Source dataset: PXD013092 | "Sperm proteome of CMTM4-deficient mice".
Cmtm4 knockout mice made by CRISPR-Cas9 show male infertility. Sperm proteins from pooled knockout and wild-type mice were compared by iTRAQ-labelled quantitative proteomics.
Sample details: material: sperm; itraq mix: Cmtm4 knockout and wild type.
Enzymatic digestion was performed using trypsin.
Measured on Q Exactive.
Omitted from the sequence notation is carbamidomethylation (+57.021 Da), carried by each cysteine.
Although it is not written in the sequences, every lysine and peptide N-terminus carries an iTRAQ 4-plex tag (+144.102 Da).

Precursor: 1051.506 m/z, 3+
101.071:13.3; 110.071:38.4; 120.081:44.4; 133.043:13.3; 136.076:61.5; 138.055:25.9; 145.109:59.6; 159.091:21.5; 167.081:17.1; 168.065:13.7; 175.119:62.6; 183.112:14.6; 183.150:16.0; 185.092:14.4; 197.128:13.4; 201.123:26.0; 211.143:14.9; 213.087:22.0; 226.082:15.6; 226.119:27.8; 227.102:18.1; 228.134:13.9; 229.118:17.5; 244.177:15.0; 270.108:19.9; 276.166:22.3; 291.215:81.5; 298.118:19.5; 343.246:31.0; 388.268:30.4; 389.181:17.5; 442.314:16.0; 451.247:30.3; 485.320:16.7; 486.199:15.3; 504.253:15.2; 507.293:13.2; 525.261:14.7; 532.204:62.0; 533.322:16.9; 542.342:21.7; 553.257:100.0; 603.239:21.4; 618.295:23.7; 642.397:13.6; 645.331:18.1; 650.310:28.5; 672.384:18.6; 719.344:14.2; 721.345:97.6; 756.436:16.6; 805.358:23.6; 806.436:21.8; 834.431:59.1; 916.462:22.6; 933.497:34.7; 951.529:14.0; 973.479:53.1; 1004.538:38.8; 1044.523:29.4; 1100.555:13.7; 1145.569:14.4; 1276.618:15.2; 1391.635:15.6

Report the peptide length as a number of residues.
Number of residues: 28.

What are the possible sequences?
YMNPAIVAPDGFDIIDMTAGGQINSNQR (90%)

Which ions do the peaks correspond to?
mz,ion
101.071,imm(Q)
120.081,imm(F)
136.076,imm(Y)
145.109,intact tag
175.119,y1
185.092,PD-28 internal
201.123,DI-28 internal
213.087,PD internal
228.134,IN internal
229.118,DI internal
270.108,PDG internal
504.253,y4
525.261,a3
532.204,PDGFD internal
553.257,b3
618.295,y5
650.310,b4
721.345,b5
806.436,a6
834.431,b6
916.462,y8
933.497,b7
973.479,y9
1004.538,b8
1044.523,y10
1145.569,y11
1276.618,y12
1391.635,y13

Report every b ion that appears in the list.
b3, b4, b5, b6, b7 and b8.

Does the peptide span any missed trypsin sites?
Zero.

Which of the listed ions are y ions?
y1, y4, y5, y8, y9, y10, y11, y12 and y13.

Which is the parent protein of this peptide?
Ras GTPase-activating-like protein IQGAP2 (Iqgap2, Q3UQ44), residues 1108 to 1135.